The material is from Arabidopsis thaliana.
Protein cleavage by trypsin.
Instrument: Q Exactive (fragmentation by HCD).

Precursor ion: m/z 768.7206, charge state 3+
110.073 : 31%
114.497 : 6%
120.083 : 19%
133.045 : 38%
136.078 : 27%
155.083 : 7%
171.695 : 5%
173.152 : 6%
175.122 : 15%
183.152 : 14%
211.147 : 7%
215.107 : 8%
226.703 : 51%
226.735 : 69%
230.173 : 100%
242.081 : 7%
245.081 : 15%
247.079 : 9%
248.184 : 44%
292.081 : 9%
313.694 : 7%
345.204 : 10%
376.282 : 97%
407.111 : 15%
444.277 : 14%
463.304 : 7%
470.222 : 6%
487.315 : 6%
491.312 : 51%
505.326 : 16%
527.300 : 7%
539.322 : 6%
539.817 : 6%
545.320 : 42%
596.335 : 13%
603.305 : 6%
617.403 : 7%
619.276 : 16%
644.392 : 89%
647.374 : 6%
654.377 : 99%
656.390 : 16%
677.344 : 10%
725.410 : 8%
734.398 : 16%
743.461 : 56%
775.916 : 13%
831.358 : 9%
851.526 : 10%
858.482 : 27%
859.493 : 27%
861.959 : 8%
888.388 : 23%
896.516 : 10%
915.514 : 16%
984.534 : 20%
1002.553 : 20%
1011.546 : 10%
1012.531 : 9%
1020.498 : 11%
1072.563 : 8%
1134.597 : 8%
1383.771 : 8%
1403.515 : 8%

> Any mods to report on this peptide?
Yes - a TMT 6/10/11-plex tag on the N-terminus, carbamidomethylation on C9 and a TMT 6/10/11-plex tag on K16.

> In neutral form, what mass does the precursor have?
Multiplying (m/z − 1.00728) by 3 gives a neutral mass of 2303.140 Da.

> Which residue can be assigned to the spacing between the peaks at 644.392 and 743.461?
With a residue mass of 99.068, valine (V) matches the gap of 99.069.

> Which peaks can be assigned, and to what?
376.28 = y1, 491.31 = y2, 654.38 = y3, 896.52 = y5, 1011.55 = y6, 345.20 = b1, 444.28 = b2, 545.32 = b3, 644.39 = b4, 743.46 = b5, 858.48 = b6, 915.51 = b7, 1002.55 = b8, 984.53 = b8-H2O, 215.11 = VD internal, 245.08 = DE internal, 247.08 = MD internal, 292.08 = C[Carbamidomethyl]M internal, 407.11 = C[Carbamidomethyl]MD internal, 133.05 = immonium C(cam), 136.08 = immonium Y, 230.17 = tag ion, 859.49 = b6 13C

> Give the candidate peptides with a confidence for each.
- [TMT6plex]-DVTVVDGSC[Carbamidomethyl]MDEIYDK[TMT6plex]: 99%